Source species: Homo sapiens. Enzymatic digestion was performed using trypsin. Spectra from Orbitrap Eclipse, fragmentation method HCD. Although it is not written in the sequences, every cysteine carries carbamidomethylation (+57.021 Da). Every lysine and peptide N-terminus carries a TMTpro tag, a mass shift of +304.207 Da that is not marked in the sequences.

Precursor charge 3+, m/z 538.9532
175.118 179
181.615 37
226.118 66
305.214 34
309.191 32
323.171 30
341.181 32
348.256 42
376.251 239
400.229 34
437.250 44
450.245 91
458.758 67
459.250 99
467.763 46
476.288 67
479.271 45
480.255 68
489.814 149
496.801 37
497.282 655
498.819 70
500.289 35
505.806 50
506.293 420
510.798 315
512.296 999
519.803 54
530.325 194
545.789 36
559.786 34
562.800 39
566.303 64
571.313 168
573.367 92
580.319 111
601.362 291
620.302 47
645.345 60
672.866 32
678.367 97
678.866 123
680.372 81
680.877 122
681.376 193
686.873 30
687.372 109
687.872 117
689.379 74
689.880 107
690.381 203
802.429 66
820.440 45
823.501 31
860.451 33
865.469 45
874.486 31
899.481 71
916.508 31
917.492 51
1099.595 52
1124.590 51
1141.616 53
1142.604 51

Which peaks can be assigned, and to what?
mz,ion
175.12,y1 +R
400.23,y3 +PQ
497.28,y4 +P
620.30,y11++
376.25,b1 +A
530.33,b3 +PG
601.36,b4 +A
476.29,b7++ +PPR
559.79,b8++ +S[Phospho]
479.27,y4-H2O
480.26,y4-NH3
566.30,y5-H3PO4
916.51,y8-H3PO4
458.76,y8-H3PO4++
1141.62,y11-H3PO4
571.31,y11-H3PO4++
510.80,b8-H3PO4++
348.26,a1
573.37,a4
506.29,parent-H3PO4+++
226.12,PQ internal
323.17,PPQ internal
305.21,cleaved tag

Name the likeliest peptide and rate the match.
  APGAPPRS[Phospho]PPQR, 99%

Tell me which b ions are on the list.
b1, b3, b4, b7 and b8.

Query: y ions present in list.
y1, y3, y4 and y11.